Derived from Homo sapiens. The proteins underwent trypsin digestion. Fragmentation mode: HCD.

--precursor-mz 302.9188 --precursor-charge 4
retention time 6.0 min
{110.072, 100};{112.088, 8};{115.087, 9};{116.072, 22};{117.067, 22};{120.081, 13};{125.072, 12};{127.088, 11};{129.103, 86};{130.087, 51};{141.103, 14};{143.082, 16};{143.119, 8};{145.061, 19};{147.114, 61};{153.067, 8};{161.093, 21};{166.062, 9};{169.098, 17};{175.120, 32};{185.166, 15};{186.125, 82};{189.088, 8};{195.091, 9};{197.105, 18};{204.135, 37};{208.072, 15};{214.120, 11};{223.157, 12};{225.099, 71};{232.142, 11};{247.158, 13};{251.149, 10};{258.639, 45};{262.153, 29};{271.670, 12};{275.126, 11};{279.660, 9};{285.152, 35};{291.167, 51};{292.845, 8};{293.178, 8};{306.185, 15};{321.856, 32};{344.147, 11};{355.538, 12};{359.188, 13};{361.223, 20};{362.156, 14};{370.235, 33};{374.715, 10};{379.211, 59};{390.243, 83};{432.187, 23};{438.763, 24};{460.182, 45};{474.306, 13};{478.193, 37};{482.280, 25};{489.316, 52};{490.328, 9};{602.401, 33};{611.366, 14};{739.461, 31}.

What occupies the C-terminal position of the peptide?
Lysine, symbol K.

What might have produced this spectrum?
GSTSHHLVSRK
Confidence: secure

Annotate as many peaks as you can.
147.114 = y1; 489.316 = y4; 602.401 = y5; 739.461 = y6; 370.235 = y6^2+; 247.158 = y6^3+; 438.763 = y7^2+; 292.845 = y7^3+; 482.280 = y8^2+; 321.856 = y8^3+; 355.538 = y9^3+; 145.061 = b2; 129.103 = y1-H2O; 130.087 = y1-NH3; 117.067 = a2; 344.147 = int SHH-H2O; 362.156 = int SHH; 110.072 = H immonium; 112.088 = R-NH3 immonium; 293.178 = y7^3+ M+1

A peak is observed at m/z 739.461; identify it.
mz=739.461; ion=y6; description=the last 6 residues (HLVSRK), charge 1+